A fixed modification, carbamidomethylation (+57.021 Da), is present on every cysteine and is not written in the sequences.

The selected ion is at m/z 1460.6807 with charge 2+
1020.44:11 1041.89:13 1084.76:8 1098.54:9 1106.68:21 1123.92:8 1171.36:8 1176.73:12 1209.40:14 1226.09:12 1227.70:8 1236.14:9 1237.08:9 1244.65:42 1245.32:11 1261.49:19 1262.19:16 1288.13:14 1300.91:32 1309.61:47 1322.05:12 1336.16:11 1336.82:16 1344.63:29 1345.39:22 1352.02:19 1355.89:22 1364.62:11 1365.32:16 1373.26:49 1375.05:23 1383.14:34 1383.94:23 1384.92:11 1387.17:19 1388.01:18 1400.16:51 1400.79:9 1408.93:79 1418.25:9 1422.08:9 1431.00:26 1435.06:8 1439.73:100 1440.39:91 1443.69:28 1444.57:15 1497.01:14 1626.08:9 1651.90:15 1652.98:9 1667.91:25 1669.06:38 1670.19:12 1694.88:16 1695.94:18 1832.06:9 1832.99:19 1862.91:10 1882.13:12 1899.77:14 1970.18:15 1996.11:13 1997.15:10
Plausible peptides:
1. (carb)-IQDAVLNEYHRLGDTEALEFEEAGAS (long shot)
Measured neutral mass: 2919.347 Da
Identified fragments: 1667.91 b14; 1695.94 y16 iso1; 1694.88 y16; 1364.62 b11-H2O

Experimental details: Sample from Bacillus subtilis subsp. subtilis str. 168. Experimental condition: strain: 168 trp+; material: cells; extract: Lys-C digest; method: LTQ Orbitrap Elite, CID. Peptides were fragmented with CID. MS2 resolution: low (0.5 m/z tolerance).